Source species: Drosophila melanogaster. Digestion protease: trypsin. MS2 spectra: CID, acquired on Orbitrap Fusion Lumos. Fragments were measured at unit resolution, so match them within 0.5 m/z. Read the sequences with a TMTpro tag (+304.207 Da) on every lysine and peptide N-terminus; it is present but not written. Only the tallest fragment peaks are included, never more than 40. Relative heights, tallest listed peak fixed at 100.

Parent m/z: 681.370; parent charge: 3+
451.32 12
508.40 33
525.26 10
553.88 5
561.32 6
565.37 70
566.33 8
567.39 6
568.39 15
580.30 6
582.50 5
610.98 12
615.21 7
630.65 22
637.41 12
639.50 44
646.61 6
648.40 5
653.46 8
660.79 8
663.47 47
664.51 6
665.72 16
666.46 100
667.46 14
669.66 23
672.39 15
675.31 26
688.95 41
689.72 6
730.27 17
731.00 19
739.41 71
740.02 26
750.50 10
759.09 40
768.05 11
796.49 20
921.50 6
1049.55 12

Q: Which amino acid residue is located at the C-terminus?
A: K, that is, lysine.

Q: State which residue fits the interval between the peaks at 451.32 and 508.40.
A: The step is 57.08; glycine (G) has residue mass 57.02 and matches it.

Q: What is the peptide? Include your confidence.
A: NMISGNQGGGGVTGGK, probability 99%

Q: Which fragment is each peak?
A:
451.32: y1
508.40: y2
525.26: b7^2+
553.88: b8^2+
561.32: y10^2+
565.37: y3
566.33: y3 isotope
582.50: b9^2+
610.98: b10^2+
639.50: b11^2+
648.40: y4-H2O
663.47: b3
664.51: b3 isotope
666.46: y4
667.46: y4 isotope
688.95: b12^2+
739.41: b13^2+
750.50: b4
759.09: b14-H2O^2+
768.05: b14^2+
796.49: b15^2+
921.50: b6
1049.55: b7